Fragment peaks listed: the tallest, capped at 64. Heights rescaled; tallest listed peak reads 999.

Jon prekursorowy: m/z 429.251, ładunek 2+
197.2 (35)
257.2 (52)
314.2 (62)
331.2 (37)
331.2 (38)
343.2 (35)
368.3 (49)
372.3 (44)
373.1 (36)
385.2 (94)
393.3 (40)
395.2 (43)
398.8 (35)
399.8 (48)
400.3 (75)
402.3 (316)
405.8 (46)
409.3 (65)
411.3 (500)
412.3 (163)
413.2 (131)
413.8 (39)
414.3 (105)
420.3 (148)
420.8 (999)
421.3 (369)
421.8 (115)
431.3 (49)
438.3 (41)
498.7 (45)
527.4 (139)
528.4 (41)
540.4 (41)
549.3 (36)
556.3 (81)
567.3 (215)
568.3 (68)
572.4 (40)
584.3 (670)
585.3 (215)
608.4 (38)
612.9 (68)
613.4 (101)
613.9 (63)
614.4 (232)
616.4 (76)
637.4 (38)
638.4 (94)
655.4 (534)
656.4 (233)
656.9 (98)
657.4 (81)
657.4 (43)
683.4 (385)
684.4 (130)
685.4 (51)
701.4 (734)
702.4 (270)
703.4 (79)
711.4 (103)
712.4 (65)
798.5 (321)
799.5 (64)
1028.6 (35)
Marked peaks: 257.2 = y2-17; 411.3 = y4-17; 420.3 = precursor-18^2; 527.4 = y5 or b5; 556.3 = a6; 567.3 = b6-17; 568.3 = b6-17 isotope; 584.3 = b6; 585.3 = b6 isotope; 614.4 = y6; 683.4 = b7; 701.4 = y7; 702.4 = y7 isotope
Possible peptides:
#1 RSSVPGVR [0.99]
Mods: none
Molecular formula: C35H64N14O11
Explained intensity: 40%
From protein: Vimentin (VIM, P08670)
Position in protein: 71-78
Taxon: Homo sapiens
Observed mass: 856.487 Da
Order taken from the database: S3-G6

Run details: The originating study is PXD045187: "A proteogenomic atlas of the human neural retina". The specimen is from Homo sapiens. Retina homogenised, reduced/alkylated, in-solution digestion with trypsin, chymotrypsin or LysC+AspN; Evosep One C18 (30 samples/day), timsTOF Pro 2, positive mode dda-PASEF. Sample details: material: neural retina; clinical group: healthy (no visual impairment). enzyme=chymotrypsin. The spectra were recorded on timsTOF Pro 2. Fragment tolerance: 0.5 m/z.